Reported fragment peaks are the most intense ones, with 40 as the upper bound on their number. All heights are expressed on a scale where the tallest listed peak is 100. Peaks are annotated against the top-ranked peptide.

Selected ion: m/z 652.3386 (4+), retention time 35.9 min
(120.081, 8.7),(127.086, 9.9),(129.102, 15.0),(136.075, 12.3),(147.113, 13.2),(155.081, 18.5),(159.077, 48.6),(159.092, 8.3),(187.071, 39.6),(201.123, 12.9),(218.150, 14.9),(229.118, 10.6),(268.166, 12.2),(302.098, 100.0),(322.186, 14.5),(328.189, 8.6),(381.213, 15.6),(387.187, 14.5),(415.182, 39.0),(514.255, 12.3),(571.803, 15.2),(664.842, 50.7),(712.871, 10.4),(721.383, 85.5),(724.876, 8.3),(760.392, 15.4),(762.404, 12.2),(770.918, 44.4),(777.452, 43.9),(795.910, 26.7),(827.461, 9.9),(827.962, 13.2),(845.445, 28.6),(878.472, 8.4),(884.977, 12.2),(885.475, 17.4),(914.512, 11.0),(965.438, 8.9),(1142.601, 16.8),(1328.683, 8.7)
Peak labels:
y1 +K 147.113
y1-H2O 129.102
Imm-F 120.081
Peptide candidates:
1. RNVEFTAEDEAILTHVFEETKK - 60%
2. other - 40%
Probable co-eluting peptide: DADLVLWNNHPLSVYAK/3 at m/z 652.34, with b2 187.071, y2 218.150, b3 302.098, y3 381.213, b4 415.182, y7 777.452, y8 914.512, y10 1142.601, y11 1328.683

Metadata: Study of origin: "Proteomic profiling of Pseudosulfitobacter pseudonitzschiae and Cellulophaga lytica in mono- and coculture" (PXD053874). Organisms in this study: Cellulophaga lytica and Pseudosulfitobacter pseudonitzschiae. Experimental condition: material: cells from agar colonies; medium: RMAR agar (1.2% agar). Proteins were subjected to digestion with trypsin. Spectra were acquired by HCD fragmentation; the instrument was Orbitrap Exploris 480.